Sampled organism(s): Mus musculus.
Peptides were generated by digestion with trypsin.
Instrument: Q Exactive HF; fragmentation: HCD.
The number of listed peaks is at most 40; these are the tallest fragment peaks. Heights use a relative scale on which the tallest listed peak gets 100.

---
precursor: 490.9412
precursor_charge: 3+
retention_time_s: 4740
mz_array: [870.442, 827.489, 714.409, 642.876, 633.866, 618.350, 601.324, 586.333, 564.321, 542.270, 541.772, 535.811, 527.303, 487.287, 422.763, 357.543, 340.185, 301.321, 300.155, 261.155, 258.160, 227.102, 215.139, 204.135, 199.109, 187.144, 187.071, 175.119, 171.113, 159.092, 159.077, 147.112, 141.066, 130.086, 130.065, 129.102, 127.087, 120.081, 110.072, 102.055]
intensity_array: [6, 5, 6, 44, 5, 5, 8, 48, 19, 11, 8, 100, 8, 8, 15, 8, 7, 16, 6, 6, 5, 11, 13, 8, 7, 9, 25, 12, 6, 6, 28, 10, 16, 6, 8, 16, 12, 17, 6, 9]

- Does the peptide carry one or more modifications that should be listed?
  No, none.

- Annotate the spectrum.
  102.055 Imm-E
159.077 a2
171.113 int LG
175.119 y1
187.071 b2
187.144 int IT-CO
199.109 int TP
215.139 int IT
227.102 int PE
300.155 b3
340.185 int PEL
422.763 y7 2+
487.287 y8 2+
535.811 y9 2+
586.333 y10 2+
601.324 y5-NH3
618.350 y5
633.866 y11-H2O 2+
642.876 y11 2+
714.409 y6-NH3
827.489 y7-NH3

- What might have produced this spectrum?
  GEITPELLGVMRR
Est. probability: 99%
Alternatives: nothing close

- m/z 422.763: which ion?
  The peak at m/z 422.763 is y7 2+: the last 7 residues (LLGVMRR), charge 2+.